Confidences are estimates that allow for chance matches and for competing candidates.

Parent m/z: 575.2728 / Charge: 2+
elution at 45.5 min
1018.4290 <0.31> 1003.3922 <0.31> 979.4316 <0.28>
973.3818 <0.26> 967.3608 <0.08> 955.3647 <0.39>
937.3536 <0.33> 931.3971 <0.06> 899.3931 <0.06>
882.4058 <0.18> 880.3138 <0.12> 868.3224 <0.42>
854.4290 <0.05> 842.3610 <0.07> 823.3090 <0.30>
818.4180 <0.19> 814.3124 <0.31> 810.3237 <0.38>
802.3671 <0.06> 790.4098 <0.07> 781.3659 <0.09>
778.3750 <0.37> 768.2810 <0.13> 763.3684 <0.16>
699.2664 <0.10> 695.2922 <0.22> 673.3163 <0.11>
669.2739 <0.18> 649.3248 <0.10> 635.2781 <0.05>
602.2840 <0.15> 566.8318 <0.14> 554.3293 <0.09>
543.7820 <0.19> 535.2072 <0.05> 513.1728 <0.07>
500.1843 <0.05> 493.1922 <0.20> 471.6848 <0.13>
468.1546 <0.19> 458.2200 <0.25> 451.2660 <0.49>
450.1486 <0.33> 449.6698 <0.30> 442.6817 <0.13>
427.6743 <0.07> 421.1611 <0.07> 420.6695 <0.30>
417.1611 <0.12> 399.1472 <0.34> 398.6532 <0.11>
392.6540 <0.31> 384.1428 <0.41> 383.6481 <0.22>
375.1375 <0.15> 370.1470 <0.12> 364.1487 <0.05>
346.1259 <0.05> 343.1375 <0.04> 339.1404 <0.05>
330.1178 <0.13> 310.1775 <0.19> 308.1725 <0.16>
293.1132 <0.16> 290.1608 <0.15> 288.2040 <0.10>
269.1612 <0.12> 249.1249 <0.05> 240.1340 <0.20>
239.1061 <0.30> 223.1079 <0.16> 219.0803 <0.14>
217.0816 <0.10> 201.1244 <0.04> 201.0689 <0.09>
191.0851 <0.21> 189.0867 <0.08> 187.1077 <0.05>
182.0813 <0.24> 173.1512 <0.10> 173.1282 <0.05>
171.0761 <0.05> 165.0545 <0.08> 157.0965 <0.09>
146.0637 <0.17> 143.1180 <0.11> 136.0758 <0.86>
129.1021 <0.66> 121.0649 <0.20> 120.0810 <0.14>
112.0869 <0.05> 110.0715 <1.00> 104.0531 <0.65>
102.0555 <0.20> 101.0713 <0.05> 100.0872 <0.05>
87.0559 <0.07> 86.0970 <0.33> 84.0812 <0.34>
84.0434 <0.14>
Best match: GLHEM[+15.9949]DIRY
Confidence in the match: fairly high
Runners-up: none found
Chemical formula: C49H76N14O16S | Theoretical neutral mass: 1148.5284 Da | Bond coverage: 4 of 8 | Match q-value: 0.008 | Protein's organism: Homo sapiens | Precursor neutral mass: 1148.531 Da | Order taken from the database: G1-L2, E4-D6, I7-R8
Peaks accounted for:
84.0434,immonium E-H2O
86.0970,immonium L/I
102.0555,immonium E
104.0531,immonium M
110.0715,immonium H
112.0869,immonium R-NH3
136.0758,immonium Y
143.1180,a2
182.0813,y1
290.1608,b3-H2O
308.1725,b3
451.2660,y3
635.2781,b6-CH4SO
699.2664,b6
778.3750,y6-CH4SO
842.3610,y6
979.4316,y7

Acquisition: The sample was prepared from Homo sapiens. Conditions of this sample: extract: MHC class I immunoprecipitated peptides. The experiment did not involve protease digestion of the sample. Which instrument? orbitrap.